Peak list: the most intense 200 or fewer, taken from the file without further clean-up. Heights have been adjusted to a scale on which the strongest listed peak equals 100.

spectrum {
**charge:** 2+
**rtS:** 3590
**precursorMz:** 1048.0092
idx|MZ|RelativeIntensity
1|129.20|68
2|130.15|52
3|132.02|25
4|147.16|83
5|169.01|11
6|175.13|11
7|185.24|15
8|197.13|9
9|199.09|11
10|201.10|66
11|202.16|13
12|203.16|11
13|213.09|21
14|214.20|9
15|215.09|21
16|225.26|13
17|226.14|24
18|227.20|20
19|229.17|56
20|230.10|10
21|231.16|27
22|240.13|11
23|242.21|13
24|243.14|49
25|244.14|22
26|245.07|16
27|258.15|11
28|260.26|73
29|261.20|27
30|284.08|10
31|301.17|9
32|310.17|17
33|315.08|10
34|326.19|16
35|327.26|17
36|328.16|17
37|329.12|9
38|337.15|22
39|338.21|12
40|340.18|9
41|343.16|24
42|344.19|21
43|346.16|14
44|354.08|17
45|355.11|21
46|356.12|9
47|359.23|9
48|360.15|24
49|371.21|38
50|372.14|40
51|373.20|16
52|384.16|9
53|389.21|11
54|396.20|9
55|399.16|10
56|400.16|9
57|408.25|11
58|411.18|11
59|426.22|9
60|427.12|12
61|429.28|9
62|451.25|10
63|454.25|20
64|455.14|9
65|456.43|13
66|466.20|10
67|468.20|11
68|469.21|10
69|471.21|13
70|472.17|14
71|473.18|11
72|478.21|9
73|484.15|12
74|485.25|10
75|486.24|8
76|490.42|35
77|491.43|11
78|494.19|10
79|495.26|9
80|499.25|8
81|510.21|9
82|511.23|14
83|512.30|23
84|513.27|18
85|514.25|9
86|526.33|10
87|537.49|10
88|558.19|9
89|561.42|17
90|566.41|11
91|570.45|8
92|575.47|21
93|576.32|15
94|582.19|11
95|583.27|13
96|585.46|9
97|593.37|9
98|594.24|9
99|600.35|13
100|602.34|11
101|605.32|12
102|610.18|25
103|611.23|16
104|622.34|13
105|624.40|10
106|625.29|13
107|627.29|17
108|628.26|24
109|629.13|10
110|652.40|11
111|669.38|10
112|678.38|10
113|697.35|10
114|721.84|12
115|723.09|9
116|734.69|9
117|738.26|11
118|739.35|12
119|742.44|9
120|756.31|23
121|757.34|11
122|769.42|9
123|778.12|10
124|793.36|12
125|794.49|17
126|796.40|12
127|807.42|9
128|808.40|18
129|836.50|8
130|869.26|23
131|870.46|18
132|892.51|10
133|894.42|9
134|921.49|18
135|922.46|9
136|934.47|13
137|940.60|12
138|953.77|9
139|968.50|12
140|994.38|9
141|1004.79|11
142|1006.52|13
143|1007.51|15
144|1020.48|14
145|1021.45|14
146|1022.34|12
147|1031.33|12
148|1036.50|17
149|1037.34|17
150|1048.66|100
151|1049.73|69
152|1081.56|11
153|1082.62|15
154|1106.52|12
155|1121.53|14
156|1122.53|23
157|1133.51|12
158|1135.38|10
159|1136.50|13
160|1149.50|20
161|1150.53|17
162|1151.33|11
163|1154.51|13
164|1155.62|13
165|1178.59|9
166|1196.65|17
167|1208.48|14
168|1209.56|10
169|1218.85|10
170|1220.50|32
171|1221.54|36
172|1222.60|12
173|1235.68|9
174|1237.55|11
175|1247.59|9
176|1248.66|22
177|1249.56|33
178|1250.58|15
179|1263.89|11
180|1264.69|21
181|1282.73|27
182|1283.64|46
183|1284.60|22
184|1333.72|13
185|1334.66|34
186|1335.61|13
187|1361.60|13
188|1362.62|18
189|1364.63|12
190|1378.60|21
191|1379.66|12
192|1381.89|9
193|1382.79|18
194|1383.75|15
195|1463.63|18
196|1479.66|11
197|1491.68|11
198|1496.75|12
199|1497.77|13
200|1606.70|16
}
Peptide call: VENQENVSNLVIEDTELK with a sodium ion in place of a proton (+21.982 Da); the site is not settled
Chance of being right: 90%
Neutral mass: 2094.004 Da
Peaks accounted for:
147.16 → y1
260.26 → y2
389.21 → y3
490.42 → y4
605.32 → y5
229.17 → b2
343.16 → b3
471.21 → b4
622.34 → b5
922.46 → b8
1036.50 → b9
1149.50 → b10
1248.66 → b11
129.20 → y1-H2O
242.21 → y2-H2O
326.19 → b3-NH3
454.25 → b4-NH3
201.10 → a2
807.42 → a7
894.42 → a8
491.43 → y4 isotope
1150.53 → b10 isotope

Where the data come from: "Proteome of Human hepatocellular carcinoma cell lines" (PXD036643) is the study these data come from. The biological material was derived from Homo sapiens. The sample: run type: fraction series; strain: HCCLM3; material: cultured cells; health: hepatocellular carcinoma; medium: DMEM with 10% fetal bovine serum; extract: whole-cell lysate tryptic peptides, high-pH reversed-phase fractionated; fraction: 1. Digestion protease: trypsin. The spectra come from Q Exactive HF, and fragmentation was by HCD. Fragment m/z values are accurate only to about 0.5.